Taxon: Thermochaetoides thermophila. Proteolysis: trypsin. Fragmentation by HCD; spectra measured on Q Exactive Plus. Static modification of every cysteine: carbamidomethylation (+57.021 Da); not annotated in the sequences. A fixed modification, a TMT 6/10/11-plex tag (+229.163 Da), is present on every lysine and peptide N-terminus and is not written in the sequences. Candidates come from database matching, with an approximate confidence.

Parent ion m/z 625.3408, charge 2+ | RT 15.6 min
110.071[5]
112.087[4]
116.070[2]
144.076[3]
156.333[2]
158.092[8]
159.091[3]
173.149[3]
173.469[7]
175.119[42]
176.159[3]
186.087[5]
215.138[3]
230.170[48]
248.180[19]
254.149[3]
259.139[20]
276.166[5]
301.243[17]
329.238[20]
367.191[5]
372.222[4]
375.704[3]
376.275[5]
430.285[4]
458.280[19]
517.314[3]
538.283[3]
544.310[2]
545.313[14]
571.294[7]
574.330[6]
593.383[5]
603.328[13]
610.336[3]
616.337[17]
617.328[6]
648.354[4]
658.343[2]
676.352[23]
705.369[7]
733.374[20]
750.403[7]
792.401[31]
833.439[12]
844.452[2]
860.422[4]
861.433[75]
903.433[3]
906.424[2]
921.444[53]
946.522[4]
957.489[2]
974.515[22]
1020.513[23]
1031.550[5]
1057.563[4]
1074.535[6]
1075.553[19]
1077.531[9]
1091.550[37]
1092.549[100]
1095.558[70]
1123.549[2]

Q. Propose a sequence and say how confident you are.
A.
1. VESMGQITR	secure, 99%

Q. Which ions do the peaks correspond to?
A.
m/z 861.433: b6
m/z 921.444: y8
m/z 230.170: intact tag
m/z 175.119: y1
m/z 792.401: y7
m/z 676.352: b4
m/z 974.515: b7
m/z 259.139: y2-NH3
m/z 733.374: b5
m/z 329.238: b1
m/z 458.280: b2
m/z 616.337: prec-H2O^2
m/z 301.243: a1
m/z 545.313: b3
m/z 833.439: a6
m/z 158.092: y1-NH3
m/z 705.369: y6
m/z 574.330: y5
m/z 186.087: internal GQ
m/z 276.166: y2
m/z 430.285: a2
m/z 946.522: a7
m/z 372.222: y3-NH3
m/z 648.354: a4
m/z 112.087: imm R-NH3
m/z 903.433: y8-H2O
m/z 215.138: internal IT
m/z 957.489: b7-NH3
m/z 658.343: b4-H2O

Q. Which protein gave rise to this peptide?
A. Defective in cullin neddylation protein (CTHT_0072200, G0SFU8, Chaetomium thermophilum), residues 91 to 99.